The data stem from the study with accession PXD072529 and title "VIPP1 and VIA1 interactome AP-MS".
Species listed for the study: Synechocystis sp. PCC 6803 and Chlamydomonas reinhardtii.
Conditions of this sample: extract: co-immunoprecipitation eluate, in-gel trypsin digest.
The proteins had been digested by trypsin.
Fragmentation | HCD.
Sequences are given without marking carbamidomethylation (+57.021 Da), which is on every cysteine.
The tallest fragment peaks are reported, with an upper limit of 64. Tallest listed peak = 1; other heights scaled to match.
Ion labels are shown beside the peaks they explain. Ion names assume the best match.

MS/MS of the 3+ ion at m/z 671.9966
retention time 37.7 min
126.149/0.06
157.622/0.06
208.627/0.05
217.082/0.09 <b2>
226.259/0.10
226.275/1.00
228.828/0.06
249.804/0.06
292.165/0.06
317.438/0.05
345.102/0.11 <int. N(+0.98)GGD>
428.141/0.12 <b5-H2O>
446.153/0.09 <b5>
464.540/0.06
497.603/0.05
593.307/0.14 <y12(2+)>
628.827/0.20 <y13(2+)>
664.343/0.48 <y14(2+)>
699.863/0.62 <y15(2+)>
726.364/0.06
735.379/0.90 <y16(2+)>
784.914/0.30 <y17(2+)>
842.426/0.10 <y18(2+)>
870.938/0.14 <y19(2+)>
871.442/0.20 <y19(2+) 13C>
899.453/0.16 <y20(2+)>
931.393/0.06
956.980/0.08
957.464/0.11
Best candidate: TN(+0.98)GGDVAAAAAGGTQAGRPTNR [probable]
Modified residues: deamidation on N2; Elemental formula: C79H132N30O32; Calculated monoisotopic mass: 2012.9624 Da; Mass error: +2.8 ppm; Intensity explained: 66%; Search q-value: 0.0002; Protein: POPLD domain-containing protein (CHLRE_04g214690v5, A0A2K3DTS7); Protein positions: 123-144; Order taken from the database: T1-N2, A11-R22